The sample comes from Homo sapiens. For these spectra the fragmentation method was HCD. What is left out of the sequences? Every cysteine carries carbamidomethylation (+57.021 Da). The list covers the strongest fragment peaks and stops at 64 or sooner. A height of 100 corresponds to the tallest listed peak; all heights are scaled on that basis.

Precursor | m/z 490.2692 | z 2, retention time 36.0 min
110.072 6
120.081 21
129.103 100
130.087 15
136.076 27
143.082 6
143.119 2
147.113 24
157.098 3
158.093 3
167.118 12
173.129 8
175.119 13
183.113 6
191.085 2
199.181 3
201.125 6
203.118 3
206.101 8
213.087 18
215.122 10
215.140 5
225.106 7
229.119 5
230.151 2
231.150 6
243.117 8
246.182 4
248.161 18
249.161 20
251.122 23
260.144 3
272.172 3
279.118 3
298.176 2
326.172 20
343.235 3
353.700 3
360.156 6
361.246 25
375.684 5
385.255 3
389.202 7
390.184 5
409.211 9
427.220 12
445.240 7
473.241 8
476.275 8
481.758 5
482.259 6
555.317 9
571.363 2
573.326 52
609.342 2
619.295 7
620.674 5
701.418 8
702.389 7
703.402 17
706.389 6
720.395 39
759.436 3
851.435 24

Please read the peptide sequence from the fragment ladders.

Precursor m/z 490.2692 at 2+ works out to 978.524 Da neutral mass.

y series | from C-terminus | start H2O + H+ (19.018):
y1 147.113: +128.095 = K
y2 248.161: +101.048 = T
y3 361.246: +113.085 = L/I
y4 476.275: +115.029 = D
y5 573.326: +97.051 = P
y6 720.395: +147.069 = F
y7 851.435: +131.040 = M
Between the last y ion and the whole peptide (MH+): 128.10 = K

Reading the b ions from the N-terminus, with a proton (1.007) as the start:
b2 260.144: +259.137 = possibly K + M
b? 619.295: +359.151 = a gap of unknown composition
Going from the last b ion to the whole peptide (MH+ minus water): 342.23 = a gap of unknown composition

Answer: the peptide is KMFPDLTK, with calculated mass 978.521 Da. These steps cannot tell L from I.

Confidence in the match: secure
Marked peaks: y1 +K = 147.11; y2 +T = 248.16; y3 +L = 361.25; y4 +D = 476.28; y5 +P = 573.33; y6 +F = 720.40; y7 +M = 851.44; b2 +KM = 260.14; b5 +FPD = 619.30; y1-H2O = 129.10; y1-NH3 = 130.09; y2-H2O = 230.15; y3-H2O = 343.24; y5-H2O = 555.32; y6-H2O = 702.39; b2-NH3 = 243.12; b3-H2O = 389.20; b3-NH3 = 390.18; parent-NH3^2 = 481.76; int(PDL) = 326.17; int(FPD) = 360.16; int(PDLT) = 427.22; int(FPDL) = 473.24; F immonium = 120.08